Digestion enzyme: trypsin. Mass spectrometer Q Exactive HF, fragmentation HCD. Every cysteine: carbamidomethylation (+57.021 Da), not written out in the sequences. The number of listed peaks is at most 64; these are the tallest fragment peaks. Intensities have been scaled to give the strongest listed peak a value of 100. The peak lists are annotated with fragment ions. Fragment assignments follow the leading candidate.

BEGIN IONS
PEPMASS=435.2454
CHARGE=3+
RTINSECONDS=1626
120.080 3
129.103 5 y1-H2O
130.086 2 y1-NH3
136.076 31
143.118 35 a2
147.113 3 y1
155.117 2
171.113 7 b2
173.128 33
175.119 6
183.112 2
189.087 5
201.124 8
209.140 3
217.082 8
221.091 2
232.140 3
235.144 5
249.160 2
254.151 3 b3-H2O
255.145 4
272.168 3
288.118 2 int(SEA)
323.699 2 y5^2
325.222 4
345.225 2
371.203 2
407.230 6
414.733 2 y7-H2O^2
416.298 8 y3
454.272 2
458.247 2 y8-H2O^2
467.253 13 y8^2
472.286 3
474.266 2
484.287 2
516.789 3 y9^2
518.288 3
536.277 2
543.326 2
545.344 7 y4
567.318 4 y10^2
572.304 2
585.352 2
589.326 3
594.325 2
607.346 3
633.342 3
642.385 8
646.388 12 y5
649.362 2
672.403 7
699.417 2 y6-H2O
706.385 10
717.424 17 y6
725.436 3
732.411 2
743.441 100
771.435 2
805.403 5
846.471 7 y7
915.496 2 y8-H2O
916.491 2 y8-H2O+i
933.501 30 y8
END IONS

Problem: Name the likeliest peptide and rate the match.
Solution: GLTVSEATELRK - near certain

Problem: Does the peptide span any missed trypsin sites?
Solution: No cut occurred after R11, so the count is 1.

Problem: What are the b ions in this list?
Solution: b2.

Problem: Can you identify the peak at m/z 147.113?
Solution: m/z 147.113 represents y1, namely the last residue (K), charge 1+.